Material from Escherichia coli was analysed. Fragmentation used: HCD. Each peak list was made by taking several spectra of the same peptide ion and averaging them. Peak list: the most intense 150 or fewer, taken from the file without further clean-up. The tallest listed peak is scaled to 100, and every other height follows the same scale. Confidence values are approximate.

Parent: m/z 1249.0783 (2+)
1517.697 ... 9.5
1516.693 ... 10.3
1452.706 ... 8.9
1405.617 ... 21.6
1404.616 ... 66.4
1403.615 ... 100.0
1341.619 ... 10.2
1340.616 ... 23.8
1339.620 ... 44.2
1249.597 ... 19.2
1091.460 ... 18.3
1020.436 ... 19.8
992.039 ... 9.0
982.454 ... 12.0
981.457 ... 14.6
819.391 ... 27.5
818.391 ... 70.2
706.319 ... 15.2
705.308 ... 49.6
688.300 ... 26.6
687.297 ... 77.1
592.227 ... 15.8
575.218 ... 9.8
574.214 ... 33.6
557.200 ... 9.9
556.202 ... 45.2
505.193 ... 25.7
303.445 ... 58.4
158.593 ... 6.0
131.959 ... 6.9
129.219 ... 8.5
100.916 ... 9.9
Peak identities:
1020.436,y7
1091.460,y8 +A
1403.615,y11 +PSQ
1516.693,y12 +I
505.193,b4
592.227,b5 +S
705.308,b6 +L
818.391,b7 +L
981.457,b8 +Y
1339.620,y11-CH4SO
1452.706,y12-CH4SO
574.214,b5-H2O
687.297,b6-H2O
575.218,b5-H2O M+1
688.300,b6-H2O M+1
706.319,b6 M+1
819.391,b7 M+1
982.454,b8 M+1
1340.616,y11-CH4SO M+1
1341.619,y11-CH4SO M+2
1404.616,y11 M+1
1405.617,y11 M+2
1517.697,y12 M+1
Candidates:
#1 Q(-17.03)EYTSLLYIPSQAPWDM(+15.99)WNR (prob. 0.90)
Formula: C115H161N27O34S | Share of listed intensity explained: 80% | Bond coverage: 8 of 19 | Protein's organism: Escherichia coli